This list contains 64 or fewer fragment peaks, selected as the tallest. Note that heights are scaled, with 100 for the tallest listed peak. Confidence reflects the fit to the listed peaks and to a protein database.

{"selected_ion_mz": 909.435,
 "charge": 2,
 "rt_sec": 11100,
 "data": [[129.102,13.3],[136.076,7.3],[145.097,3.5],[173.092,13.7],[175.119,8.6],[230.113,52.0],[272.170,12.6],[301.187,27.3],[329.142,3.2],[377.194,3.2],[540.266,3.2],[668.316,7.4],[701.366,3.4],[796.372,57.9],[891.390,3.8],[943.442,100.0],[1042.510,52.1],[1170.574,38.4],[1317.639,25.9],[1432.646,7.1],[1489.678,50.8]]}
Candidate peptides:
1) TAGVGDFQVFGAQYAMR | 99%
Formula: C81H120N22O24S | Explained intensity: 88% | Bonds covered: 13 of 16 | From protein: Probable efflux pump membrane transporter TtgB (ttgB, Q88N31) | Protein positions: 169-185 | Measured neutral mass: 1816.855 Da
Fragment ions: y1 at 175.12 | y3 at 377.19 | y4 at 540.27 | y5 at 668.32 | y7 at 796.37 | y8 at 943.44 | y9 at 1042.51 | y10 at 1170.57 | y11 at 1317.64 | y12 at 1432.65 | y13 at 1489.68 | b2 at 173.09 | b3 at 230.11 | a2 at 145.10 | int GVGD at 329.14 | immonium Y at 136.08

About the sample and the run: Biological source: Pseudomonas putida KT2440. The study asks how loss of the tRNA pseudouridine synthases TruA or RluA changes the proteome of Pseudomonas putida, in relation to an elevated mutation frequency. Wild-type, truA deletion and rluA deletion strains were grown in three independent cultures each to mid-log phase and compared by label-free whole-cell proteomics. Recorded for this sample: strain: PaW85 (KT2440 isogenic); material: whole cells; genotype: truA deletion; medium: M9 glucose + casamino acids; time: mid-log phase. For digestion, trypsin was used. Run on LTQ Orbitrap XL.